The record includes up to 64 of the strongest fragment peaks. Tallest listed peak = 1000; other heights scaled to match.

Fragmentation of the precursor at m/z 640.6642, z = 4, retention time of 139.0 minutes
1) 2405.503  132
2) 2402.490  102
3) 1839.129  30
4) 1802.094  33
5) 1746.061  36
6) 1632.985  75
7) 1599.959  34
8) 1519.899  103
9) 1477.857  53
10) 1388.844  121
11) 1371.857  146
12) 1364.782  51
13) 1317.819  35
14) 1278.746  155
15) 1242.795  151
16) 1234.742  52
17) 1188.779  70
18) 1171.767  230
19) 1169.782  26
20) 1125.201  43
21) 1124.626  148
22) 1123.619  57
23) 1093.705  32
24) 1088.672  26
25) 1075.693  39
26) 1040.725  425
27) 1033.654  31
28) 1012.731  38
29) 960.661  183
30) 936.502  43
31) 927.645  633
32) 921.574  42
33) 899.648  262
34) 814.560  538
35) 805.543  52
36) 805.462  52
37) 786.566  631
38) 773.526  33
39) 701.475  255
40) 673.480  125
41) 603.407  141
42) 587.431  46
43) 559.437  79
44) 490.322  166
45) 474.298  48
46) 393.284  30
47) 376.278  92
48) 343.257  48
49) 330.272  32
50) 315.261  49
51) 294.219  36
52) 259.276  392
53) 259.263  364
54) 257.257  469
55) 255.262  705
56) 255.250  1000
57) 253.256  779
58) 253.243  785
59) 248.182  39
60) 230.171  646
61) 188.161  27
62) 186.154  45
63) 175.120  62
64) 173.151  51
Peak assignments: 230.171 -> whole tag | 294.219 -> b1^2+ | 376.278 -> y1 | 490.322 -> y2 | 559.437 -> a1 | 587.431 -> b1 | 603.407 -> y3 | 673.480 -> a2 | 701.475 -> b2 | 786.566 -> a3 | 814.560 -> b3 | 899.648 -> a4 | 921.574 -> y12-NH3^2+ | 927.645 -> b4 | 960.661 -> y4 | 1012.731 -> a5 | 1040.725 -> b5 | 1075.693 -> y5 | 1171.767 -> b6 | 1188.779 -> y6 | 1317.819 -> y7 | 1371.857 -> b8 | 1519.899 -> y9 | 1599.959 -> b10 | 1632.985 -> y10 | 1746.061 -> y11
Peptide: (+229.16)-K(+229.16)NLLLMAEIDK(+229.16)LNK(+229.16)
Assignment confidence: 0.99
Competing matches: -
Precursor error: +10.6 ppm; Bonds covered: 13 of 13; Protein match: VWFD domain-containing protein (MGAL_10B075027, A0A8B6DL53); Protein positions: 494-507; Species: Mytilus galloprovincialis; Measured neutral mass: 2558.628 Da

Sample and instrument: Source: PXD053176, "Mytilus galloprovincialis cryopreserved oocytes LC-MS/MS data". The sample was obtained from Mytilus galloprovincialis. Experimental condition: material: oocytes; multiplexed conditions: seawater control, DMSO 1.5 M, ethylene glycol 1.5 M, each cryoprotectant with flash freezing or monitored slow freezing; fraction: 8. The protein sample was treated with trypsin for digestion. Instrument for these spectra: LTQ Orbitrap Elite.